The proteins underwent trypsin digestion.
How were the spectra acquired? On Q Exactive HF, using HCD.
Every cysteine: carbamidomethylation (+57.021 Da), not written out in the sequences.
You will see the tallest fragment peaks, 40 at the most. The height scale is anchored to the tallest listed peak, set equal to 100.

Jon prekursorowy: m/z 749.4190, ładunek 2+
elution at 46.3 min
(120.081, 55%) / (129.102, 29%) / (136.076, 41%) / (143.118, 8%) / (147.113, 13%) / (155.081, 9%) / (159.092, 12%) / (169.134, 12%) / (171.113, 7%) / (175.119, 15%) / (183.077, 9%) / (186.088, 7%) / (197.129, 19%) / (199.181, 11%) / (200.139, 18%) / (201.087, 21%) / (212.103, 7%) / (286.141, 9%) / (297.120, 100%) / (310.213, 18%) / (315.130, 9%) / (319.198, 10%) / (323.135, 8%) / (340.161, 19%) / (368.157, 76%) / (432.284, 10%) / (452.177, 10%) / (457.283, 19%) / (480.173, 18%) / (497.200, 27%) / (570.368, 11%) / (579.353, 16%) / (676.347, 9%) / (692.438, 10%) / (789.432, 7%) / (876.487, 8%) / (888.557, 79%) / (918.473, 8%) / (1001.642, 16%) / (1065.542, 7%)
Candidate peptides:
1) [-17.0265]-QANAEIPVIFLTAK: secure, 99%
Elemental formula: C70H112N16O20 | Precursor mass error: -0.3 ppm | Intensity explained: 79% | Bond coverage: 10 of 13 | Precursor neutral mass: 1496.823 Da | Residues whose order the peaks leave open: Q1-A2, P7-V8, T12-A13
Marked peaks: 147.113 -> y1; 319.198 -> y3; 432.284 -> y4; 579.353 -> y5; 692.438 -> y6; 888.557 -> y8; 1001.642 -> y9; 183.077 -> b2; 297.120 -> b3; 368.157 -> b4; 497.200 -> b5; 129.102 -> y1-18; 200.139 -> y2-18; 480.173 -> b5-17; 155.081 -> a2; 340.161 -> a4; 169.134 -> internal PV-28; 186.088 -> internal AN; 197.129 -> internal PV; 201.087 -> internal AE; 310.213 -> internal IPV; 315.130 -> internal NAE; 457.283 -> internal PVIF; 570.368 -> internal PVIFL; 120.081 -> immonium F